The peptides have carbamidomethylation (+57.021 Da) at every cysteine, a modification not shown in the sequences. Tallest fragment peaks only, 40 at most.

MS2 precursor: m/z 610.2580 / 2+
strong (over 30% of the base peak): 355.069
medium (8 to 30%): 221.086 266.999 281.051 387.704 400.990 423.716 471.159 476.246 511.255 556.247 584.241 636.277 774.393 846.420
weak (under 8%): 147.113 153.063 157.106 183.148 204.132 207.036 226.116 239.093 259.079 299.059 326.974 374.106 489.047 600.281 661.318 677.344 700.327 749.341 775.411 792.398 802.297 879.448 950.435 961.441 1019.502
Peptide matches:
#1 (-17.03)-QM(+15.99)DPICGTNGK [99%]
Modifications: cyclisation to pyroglutamate on the N-terminus and oxidation on M2
Bond coverage: 7 of 10
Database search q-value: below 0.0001
Protein match: Seminal plasma acrosin inhibitor A1 (P00999)
Order not fixed by the main ion series: Q1-M2, G7-N9
Assigned peaks: 147.11 is y1, 204.13 is y2, 259.08 is b2, 374.11 is b3, 423.72 is y8++, 471.16 is b4, 476.25 is y5, 556.25 is a5, 584.24 is b5, 636.28 is y6, 846.42 is y8, 961.44 is y9

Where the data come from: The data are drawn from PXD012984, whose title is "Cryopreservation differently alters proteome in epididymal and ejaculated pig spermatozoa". Sample species: Sus scrofa domesticus. The proteins had been digested by trypsin. The instrument in this experiment was TripleTOF 5600.